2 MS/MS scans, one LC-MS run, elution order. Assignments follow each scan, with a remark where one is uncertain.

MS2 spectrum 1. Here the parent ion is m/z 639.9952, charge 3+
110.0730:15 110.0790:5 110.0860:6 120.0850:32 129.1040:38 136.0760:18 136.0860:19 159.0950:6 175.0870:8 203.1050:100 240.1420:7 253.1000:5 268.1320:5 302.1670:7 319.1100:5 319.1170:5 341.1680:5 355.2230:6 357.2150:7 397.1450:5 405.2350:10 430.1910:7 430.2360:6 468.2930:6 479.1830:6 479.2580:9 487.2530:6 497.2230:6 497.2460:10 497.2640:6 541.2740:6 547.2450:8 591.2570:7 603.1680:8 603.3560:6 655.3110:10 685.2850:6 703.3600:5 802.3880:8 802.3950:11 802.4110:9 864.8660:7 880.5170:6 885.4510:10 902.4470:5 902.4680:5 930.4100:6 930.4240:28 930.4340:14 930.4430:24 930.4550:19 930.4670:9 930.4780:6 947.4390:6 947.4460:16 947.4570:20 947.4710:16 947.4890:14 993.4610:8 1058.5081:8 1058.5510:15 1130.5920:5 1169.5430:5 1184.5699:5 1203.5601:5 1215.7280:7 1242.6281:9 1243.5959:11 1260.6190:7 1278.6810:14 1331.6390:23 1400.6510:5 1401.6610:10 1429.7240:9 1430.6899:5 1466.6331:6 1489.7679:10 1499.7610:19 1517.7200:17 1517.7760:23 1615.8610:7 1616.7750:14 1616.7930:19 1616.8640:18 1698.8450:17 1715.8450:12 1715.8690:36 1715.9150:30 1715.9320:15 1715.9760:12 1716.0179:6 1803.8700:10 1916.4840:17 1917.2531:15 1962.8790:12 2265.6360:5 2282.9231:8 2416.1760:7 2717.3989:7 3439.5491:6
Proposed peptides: no peptide assigned

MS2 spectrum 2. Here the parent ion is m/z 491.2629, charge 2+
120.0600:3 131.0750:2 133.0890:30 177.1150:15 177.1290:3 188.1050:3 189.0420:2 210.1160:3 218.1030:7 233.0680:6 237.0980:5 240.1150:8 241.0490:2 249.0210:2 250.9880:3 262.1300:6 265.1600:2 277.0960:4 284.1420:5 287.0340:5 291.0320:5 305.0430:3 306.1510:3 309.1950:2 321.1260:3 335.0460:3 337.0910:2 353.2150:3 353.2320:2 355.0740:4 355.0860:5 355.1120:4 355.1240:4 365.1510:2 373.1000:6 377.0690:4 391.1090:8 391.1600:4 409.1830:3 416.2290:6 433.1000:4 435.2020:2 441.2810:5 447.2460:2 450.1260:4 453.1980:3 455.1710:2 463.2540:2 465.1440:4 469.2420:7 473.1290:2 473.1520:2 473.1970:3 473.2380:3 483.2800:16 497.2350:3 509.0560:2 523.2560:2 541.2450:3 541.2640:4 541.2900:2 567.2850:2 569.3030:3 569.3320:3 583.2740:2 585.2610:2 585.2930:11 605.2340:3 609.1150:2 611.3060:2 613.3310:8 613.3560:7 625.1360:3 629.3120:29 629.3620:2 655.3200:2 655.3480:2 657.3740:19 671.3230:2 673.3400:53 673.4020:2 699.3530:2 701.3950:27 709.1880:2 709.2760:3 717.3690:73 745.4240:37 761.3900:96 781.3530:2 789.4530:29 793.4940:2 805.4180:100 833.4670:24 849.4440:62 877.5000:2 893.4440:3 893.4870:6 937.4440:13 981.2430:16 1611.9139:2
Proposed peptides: none found

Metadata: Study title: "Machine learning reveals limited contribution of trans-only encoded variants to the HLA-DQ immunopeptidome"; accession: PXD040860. Sample source (organism): Homo sapiens. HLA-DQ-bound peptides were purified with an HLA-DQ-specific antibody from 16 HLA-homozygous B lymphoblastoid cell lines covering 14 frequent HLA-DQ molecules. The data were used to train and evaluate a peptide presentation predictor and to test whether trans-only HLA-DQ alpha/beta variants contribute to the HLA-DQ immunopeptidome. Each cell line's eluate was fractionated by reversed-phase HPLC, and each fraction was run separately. Sample conditions: run type: fraction series; strain: IHW09072; material: HLA-homozygous B lymphoblastoid cells; medium: RPMI with 15% fetal bovine serum and sodium pyruvate; extract: HLA-DQ-bound peptides (SPVL3 antibody affinity eluate); fraction: RP-HPLC fraction 23. Was there a digestion step? No, the peptides were measured without protease treatment. MS/MS acquired on TripleTOF 5600.